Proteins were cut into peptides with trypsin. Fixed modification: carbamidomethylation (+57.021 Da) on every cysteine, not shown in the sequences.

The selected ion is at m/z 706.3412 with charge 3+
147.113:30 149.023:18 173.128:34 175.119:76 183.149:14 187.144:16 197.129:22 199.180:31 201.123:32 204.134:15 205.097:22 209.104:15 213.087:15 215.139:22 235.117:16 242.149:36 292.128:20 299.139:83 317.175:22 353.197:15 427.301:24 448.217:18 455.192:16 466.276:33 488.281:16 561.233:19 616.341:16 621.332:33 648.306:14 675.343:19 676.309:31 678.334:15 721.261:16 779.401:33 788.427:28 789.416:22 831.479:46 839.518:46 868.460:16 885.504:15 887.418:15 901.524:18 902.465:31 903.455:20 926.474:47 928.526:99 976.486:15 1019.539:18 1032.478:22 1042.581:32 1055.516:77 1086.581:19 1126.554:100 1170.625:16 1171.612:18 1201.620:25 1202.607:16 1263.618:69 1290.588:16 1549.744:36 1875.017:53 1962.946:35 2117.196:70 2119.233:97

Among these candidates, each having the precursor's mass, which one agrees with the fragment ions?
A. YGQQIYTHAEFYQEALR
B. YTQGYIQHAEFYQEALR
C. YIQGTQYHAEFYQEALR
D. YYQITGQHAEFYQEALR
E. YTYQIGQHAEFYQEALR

Option: D; peptide: YYQITGQHAEFYQEALR.

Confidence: 0.99
Fragment matches:
y1 +R	175.12
y4 +EAL	488.28
y5 +Q	616.34
y6 +Y	779.40
y7 +F	926.47
y8 +E	1055.52
y9 +A	1126.55
y10 +H	1263.62
y13 +TGQ	1549.74
b3 +YYQ	455.19
a2	299.14